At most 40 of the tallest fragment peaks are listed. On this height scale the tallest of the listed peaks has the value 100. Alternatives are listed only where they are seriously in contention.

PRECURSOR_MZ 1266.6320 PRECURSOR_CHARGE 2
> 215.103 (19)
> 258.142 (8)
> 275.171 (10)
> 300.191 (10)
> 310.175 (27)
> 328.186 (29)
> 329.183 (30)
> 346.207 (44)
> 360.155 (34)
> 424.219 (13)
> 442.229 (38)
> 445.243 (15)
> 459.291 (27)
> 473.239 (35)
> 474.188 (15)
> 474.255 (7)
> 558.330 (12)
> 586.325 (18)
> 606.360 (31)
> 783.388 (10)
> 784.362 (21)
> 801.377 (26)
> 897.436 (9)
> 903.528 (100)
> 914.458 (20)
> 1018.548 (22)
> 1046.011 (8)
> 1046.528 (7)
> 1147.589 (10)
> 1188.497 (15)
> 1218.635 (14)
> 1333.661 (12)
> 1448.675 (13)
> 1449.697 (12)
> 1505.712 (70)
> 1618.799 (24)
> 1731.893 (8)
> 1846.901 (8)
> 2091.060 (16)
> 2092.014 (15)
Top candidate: (ac)-ATLNPFDLLGDDAEDPSLFIAQK
Conf.: 99%
Alternative assignments: -
Intensity explained: 86%; Bond coverage: 17 of 22; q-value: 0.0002; Measured neutral mass: 2531.249 Da; Order not fixed by the main ion series: A1-T2, P5-F6, P16-L18, Q22-K23
Assignments: 275.171 y2, 346.207 y3, 459.291 y4, 606.360 y5, 903.528 y8, 1018.548 y9, 1147.589 y10, 1218.635 y11, 1333.661 y12, 1448.675 y13, 1505.712 y14, 1618.799 y15, 1731.893 y16, 1846.901 y17, 1046.011 y19++, 215.103 b2, 328.186 b3, 442.229 b4, 801.377 b7, 914.458 b8, 258.142 y2-NH3, 329.183 y3-NH3, 310.175 b3-H2O, 424.219 b4-H2O, 897.436 b8-NH3, 300.191 a3, 360.155 PFD internal, 445.243 PSLF internal, 473.239 PFDL internal, 558.330 PSLFI internal, 586.325 PFDLL internal

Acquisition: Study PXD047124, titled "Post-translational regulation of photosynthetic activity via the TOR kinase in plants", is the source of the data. The sample was sourced from Nicotiana benthamiana. The study asks how TOR kinase regulates the chloroplast ppGpp synthase RSH3. Proteomic runs in Nicotiana benthamiana leaves test proximity labelling of proteins by TurboID-LST8 against a TurboID-YFP control (with or without co-expressed RSH3-GFP, 30 min or 2 h biotin). They also map phosphosites on immunoprecipitated RSH3 N-terminal region-GFP after TOR inhibition with AZD-8055 or a mock control. Sample conditions: material: leaf. Peptides were produced with trypsin as the protease. Peptides were fragmented with HCD and the spectra were recorded on Q Exactive.